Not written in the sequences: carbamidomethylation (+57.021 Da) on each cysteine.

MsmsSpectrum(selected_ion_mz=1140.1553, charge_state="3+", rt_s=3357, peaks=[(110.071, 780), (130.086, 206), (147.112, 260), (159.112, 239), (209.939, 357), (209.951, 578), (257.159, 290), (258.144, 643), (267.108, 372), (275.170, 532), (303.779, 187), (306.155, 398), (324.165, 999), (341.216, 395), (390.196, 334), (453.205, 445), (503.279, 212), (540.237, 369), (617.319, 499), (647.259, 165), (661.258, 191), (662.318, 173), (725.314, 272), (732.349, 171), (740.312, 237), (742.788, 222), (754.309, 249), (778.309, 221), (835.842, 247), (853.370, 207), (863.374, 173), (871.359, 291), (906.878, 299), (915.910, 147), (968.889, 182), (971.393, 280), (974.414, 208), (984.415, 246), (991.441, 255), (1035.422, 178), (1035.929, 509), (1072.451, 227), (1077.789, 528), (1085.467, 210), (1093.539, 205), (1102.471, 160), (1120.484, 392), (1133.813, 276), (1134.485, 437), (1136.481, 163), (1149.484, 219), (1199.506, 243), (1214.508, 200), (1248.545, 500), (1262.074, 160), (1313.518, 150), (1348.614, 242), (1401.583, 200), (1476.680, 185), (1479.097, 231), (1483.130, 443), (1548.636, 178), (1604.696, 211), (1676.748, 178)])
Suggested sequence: SVHESGQQMVDDGHYAADQVQEQM(ox)DNLDQK (confidence 80%); SVHESGQQM(ox)VDDGHYAADQVQEQMDNLDQK (confidence 15%)
The fragments leave the site open.
Protein match: Spectrin alpha chain, non-erythrocytic 1-like (LOC116308157, A0A6P8J9G7) | Neutral mass: 3417.444 Da
Fragment annotation, assuming the first:
m/z 147.11: y1
m/z 275.17: y2
m/z 390.20: y3
m/z 503.28: y4
m/z 617.32: y5
m/z 732.35: y6
m/z 1136.48: y9
m/z 324.17: b3
m/z 453.21: b4
m/z 540.24: b5
m/z 725.31: b7
m/z 853.37: b8
m/z 984.42: b9
m/z 754.31: b14++
m/z 835.84: b15++
m/z 871.36: b16++
m/z 906.88: b17++
m/z 130.09: y1-NH3
m/z 257.16: y2-H2O
m/z 258.14: y2-NH3
m/z 306.16: b3-H2O
m/z 159.11: a2
m/z 267.11: internal-HE
m/z 110.07: immonium H

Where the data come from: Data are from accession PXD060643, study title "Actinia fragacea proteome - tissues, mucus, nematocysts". Species of origin: Actinia fragacea. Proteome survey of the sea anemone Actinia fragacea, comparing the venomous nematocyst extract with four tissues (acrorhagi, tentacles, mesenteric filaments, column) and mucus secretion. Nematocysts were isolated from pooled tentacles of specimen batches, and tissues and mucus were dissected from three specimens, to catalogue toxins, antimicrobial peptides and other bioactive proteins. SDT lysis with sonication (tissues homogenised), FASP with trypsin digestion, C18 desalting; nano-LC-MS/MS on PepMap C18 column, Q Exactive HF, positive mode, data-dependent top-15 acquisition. Sample conditions: extract: SDT buffer protein extract, trypsin digest. The digestion used trypsin. Note that the data were acquired on Q Exactive HF with HCD fragmentation.